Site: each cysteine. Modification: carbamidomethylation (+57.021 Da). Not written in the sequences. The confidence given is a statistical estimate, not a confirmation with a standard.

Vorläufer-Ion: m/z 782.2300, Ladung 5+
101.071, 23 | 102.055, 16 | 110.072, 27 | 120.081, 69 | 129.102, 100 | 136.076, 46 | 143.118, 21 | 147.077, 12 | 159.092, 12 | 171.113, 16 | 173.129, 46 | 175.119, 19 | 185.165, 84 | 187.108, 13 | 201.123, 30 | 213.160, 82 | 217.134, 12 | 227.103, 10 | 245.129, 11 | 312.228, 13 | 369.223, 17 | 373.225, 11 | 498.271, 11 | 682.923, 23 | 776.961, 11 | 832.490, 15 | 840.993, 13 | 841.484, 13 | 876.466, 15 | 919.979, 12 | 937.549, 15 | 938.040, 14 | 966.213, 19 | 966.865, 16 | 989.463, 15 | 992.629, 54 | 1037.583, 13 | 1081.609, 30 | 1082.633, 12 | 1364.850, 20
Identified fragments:
  175.119 y1+ +R
  369.223 y3+ +PP
  992.629 y9+
  1364.850 y12+ +PFK
  682.923 y12++
  776.961 y14++ +ST
  840.993 y15++ +Q
  213.160 b2+ +IV
  312.228 b3+ +V
  832.490 y15-NH3++
  185.165 a2+
  143.118 internal-VA-CO
  171.113 internal-VA
  187.108 internal-VS
  217.134 internal-PF-CO
  245.129 internal-PF
  373.225 internal-PFK
  101.071 imm Q
  102.055 imm E
  120.081 imm F
Best candidate: IVVAGNNEDVSFSRPADLDLIQSTPFKPLALKTPPR with an M+1 precursor
Certainty: uncertain, 60%

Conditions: Species: Homo sapiens. Conditions of this sample: material: peripheral blood mononuclear cells; treatment: inflammatory stimulation plus dexamethasone; extract: nuclear proteins; method: Q Exactive LC-MS/MS. Digest: trypsin. The fragmentation method was HCD.